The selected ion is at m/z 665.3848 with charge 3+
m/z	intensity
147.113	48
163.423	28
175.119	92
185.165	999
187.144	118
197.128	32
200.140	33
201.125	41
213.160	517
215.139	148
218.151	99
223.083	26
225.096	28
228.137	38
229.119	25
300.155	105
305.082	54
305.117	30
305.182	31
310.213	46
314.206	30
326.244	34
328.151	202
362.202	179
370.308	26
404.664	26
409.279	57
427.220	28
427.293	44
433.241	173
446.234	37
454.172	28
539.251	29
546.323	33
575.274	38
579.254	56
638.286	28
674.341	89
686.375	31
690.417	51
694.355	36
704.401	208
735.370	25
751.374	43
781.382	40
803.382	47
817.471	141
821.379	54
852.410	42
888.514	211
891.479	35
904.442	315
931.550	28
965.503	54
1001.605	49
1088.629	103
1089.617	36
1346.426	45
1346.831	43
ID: LVLTLGGDHSIAIGTIAGSAK [99%]
Modified residues: none
Elemental formula: C88H152N24O28
Source protein: Arginase (SMACR_03556, A0A8S9A3X1)
Residues: 144-164
Organism: Sordaria macrospora
Precursor neutral mass: 1993.133 Da
Fragment assignments: 147.113: y1 | 185.165: a2 | 187.144: int LT-CO | 197.128: int LT-H2O | 200.140: y2-H2O | 201.125: y2-NH3 | 213.160: b2 | 215.139: int LT | 218.151: y2 | 225.096: int HS | 305.182: y3 | 314.206: int VLT | 326.244: b3 | 362.202: y4 | 409.279: b4-H2O | 427.293: b4 | 433.241: y5 | 546.323: y6 | 686.375: y8-H2O | 704.401: y8 | 817.471: y9 | 888.514: y10 | 891.479: y19++ | 1001.605: y11 | 1088.629: y12

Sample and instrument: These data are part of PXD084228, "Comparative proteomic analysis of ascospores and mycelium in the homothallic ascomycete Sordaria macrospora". Species: Sordaria macrospora. Recorded for this sample: genotype: wild type; medium: SWG medium. Protease for the digest: trypsin. Acquisition: HCD on Q Exactive HF.